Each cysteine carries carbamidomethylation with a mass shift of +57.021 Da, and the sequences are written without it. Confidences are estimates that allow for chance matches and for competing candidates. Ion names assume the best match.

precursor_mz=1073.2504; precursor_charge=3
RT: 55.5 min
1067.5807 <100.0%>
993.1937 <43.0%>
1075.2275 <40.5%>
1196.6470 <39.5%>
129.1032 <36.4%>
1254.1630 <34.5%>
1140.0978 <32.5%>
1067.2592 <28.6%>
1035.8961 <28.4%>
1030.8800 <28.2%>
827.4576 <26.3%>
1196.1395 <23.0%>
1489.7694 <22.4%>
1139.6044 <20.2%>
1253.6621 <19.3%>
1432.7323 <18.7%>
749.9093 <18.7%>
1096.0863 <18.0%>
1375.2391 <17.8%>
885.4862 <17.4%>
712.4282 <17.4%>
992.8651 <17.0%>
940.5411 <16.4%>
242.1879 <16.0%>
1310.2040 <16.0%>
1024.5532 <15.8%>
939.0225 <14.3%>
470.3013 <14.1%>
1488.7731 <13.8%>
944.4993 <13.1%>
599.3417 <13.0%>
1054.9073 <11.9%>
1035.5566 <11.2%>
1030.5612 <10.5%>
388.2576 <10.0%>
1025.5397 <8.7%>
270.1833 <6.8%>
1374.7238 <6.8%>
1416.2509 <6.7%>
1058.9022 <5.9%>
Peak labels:
- 129.10: y1-H2O
- 242.19: b2
- 388.26: y3
- 470.30: b4
- 599.34: b5
- 712.43: b6
- 749.91: y13 2+
- 827.46: b7
- 885.49: y16 2+
- 940.54: b8
- 1035.56: y28 3+
- 1035.90: y28 3+ iso1
- 1067.26: parent-H2O 3+
- 1067.58: y19 2+
- 1096.09: y20 2+
- 1139.60: y21 2+
- 1140.10: y21 2+ iso1
- 1196.14: y22 2+
- 1196.65: b22 2+
- 1253.66: y23 2+
- 1254.16: y23 2+ iso1
- 1310.20: y24 2+
- 1374.72: y25 2+
- 1488.77: y27 2+
Best hit: IKLDELDLSGNHLSAIRPGSFQGLMHLQK (90%)
PTMs: none | Formula: C142H233N41O42S | Explained intensity: 67% | Bond coverage: 13 of 28 | Protein: Leucine-rich repeat-containing protein 4C (LRRC4C, Q9HCJ2) | Organism: Homo sapiens | Order not shown by the fragments: L3-D4, N11-L13, S14-I16, R17-Q22, G23-H26, L27-K29

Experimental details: In terms of species, the sample is from Homo sapiens. Fragmentation used: HCD.